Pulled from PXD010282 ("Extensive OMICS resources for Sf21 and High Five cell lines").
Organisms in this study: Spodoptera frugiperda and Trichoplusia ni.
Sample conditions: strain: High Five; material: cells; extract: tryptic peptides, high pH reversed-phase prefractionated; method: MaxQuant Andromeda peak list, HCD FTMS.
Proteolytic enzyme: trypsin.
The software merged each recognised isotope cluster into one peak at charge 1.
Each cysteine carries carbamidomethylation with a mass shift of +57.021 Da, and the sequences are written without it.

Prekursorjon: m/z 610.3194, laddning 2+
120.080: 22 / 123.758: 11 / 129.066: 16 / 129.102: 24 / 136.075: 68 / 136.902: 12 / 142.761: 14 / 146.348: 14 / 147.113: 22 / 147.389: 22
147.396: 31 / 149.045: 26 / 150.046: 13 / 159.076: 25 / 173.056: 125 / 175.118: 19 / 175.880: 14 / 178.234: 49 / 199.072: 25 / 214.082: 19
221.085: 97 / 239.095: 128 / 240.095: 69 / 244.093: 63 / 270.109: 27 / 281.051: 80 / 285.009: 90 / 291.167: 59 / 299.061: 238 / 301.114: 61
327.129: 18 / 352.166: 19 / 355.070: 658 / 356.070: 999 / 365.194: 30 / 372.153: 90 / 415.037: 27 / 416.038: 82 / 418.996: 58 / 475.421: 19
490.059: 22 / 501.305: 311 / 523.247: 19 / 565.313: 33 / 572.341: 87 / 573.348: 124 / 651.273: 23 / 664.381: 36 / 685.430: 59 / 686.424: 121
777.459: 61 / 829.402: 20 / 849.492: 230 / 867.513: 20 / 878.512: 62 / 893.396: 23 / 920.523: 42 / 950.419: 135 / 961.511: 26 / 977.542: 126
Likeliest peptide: DGAGAYLAPIGSK
ID confidence: high, 99%
Modifications: none
Calculated monoisotopic mass: 1218.6245 Da
Precursor error: -0.2 ppm
Explained intensity: 19%
Backbone bonds with an ion: 9 of 12
From protein: Fascin (LOC113492240, A0A7E5VAW7)
Location: 242-254
Order not fixed by the main ion series: D1-G2, P9-I10, G11-S12
Peak labels:
ion	m/z
y1	147.113
y3	291.167
y5	501.305
y6	572.341
y7	685.430
b2	173.056
b3	244.093
b4	301.114
b5	372.153
y1-H2O	129.102
immonium Y	136.075